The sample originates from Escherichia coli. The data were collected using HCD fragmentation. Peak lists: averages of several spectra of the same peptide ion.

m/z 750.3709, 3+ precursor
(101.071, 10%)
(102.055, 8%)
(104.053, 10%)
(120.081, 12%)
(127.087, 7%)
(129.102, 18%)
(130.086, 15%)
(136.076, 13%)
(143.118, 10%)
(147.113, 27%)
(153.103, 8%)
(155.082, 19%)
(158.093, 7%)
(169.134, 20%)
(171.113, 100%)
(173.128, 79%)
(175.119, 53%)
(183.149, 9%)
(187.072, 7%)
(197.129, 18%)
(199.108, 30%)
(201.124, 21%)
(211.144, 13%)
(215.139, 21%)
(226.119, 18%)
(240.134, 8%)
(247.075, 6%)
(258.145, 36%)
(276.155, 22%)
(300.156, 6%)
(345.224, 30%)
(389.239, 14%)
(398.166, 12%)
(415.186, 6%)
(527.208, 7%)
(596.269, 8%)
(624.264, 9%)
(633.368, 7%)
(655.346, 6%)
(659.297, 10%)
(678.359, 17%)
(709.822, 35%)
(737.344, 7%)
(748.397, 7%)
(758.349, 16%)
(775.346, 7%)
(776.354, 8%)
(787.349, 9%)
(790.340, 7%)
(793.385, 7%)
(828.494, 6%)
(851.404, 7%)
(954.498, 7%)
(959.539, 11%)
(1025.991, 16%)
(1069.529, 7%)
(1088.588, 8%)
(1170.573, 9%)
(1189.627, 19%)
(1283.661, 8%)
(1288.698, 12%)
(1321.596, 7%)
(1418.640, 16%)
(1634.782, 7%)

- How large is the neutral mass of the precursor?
  Neutral mass = 3 × (m/z − 1.00728) = 2248.091 Da.

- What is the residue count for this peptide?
  Length: 21 residues.

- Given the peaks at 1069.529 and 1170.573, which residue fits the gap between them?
  A residue mass of 101.048, that of threonine (T), matches the observed gap of 101.044.

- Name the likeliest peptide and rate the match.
    TPPGAGDEIQLTDAIDMLIEK plus a sodium ion in place of a proton (+21.982 Da), site not determined (confidence 0.99)

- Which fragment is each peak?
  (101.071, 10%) immonium Q
(102.055, 8%) immonium E
(104.053, 10%) immonium M
(120.081, 12%) unassigned
(127.087, 7%) unassigned
(129.102, 18%) y1-H2O
(130.086, 15%) y1-NH3
(136.076, 13%) unassigned
(143.118, 10%) unassigned
(147.113, 27%) y1
(153.103, 8%) unassigned
(155.082, 19%) unassigned
(158.093, 7%) unassigned
(169.134, 20%) unassigned
(171.113, 100%) a2
(173.128, 79%) unassigned
(175.119, 53%) unassigned
(183.149, 9%) unassigned
(187.072, 7%) unassigned
(197.129, 18%) unassigned
(199.108, 30%) b2
(201.124, 21%) unassigned
(211.144, 13%) unassigned
(215.139, 21%) unassigned
(226.119, 18%) int(PGA)
(240.134, 8%) unassigned
(247.075, 6%) unassigned
(258.145, 36%) y2-H2O
(276.155, 22%) y2
(300.156, 6%) int(AID)
(345.224, 30%) unassigned
(389.239, 14%) y3
(398.166, 12%) int(PGAGD)
(415.186, 6%) int(GDEI)
(527.208, 7%) int(PGAGDE)
(596.269, 8%) b7
(624.264, 9%) unassigned
(633.368, 7%) y5
(655.346, 6%) unassigned
(659.297, 10%) unassigned
(678.359, 17%) unassigned
(709.822, 35%) unassigned
(737.344, 7%) unassigned
(748.397, 7%) y6
(758.349, 16%) unassigned
(775.346, 7%) unassigned
(776.354, 8%) unassigned
(787.349, 9%) unassigned
(790.340, 7%) unassigned
(793.385, 7%) unassigned
(828.494, 6%) unassigned
(851.404, 7%) unassigned
(954.498, 7%) unassigned
(959.539, 11%) unassigned
(1025.991, 16%) y19++
(1069.529, 7%) y9
(1088.588, 8%) unassigned
(1170.573, 9%) y10
(1189.627, 19%) unassigned
(1283.661, 8%) y11
(1288.698, 12%) unassigned
(1321.596, 7%) unassigned
(1418.640, 16%) unassigned
(1634.782, 7%) unassigned

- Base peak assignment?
  m/z 171.113 is identified as a2, representing the first 2 residues (TP), charge 1+, minus CO.

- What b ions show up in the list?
  b2 and b7.